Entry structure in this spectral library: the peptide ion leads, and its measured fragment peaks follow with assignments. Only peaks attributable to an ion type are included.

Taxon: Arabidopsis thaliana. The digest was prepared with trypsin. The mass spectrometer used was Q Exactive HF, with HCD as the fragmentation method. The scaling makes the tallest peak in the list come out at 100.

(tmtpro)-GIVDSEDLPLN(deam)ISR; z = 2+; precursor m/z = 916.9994
[112.087, 5] "immonium R-NH3"
[175.119, 32] "y1"
[211.144, 6] "int LP"
[245.124, 9] "y2-NH3"
[262.151, 5] "y2"
[326.171, 20] "int DLP"
[362.235, 20] "b1"
[375.234, 84] "y3"
[439.252, 6] "int DLPL"
[447.323, 10] "a2"
[475.320, 23] "b2"
[490.259, 7] "y4"
[574.387, 12] "b3"
[683.374, 6] "y6-NH3"
[689.414, 26] "b4"
[700.396, 23] "y6"
[813.481, 100] "y7"
[928.519, 9] "y8"
[1020.512, 42] "b7"
[1144.583, 42] "y10"
[1658.887, 6] "b13"
Probability correct: 99%

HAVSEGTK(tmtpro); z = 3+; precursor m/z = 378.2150
[102.056, 26] "immonium E"
[110.072, 100] "immonium H"
[141.066, 4] "int GT-H2O"
[143.118, 10] "int AV-CO"
[159.077, 4] "int GT"
[171.113, 5] "int AV"
[181.109, 29] "a2"
[209.103, 71] "b2"
[290.161, 29] "b3-H2O"
[296.192, 16] "y3-H2O++"
[305.214, 27] "tag ion"
[308.172, 20] "b3"
[395.203, 16] "b4"
[451.320, 77] "y1"
[506.237, 3] "b5-H2O"
[524.247, 4] "b5"
[552.368, 4] "y2"
[581.268, 4] "b6"
[591.379, 14] "y3-H2O"
Probability correct: 99%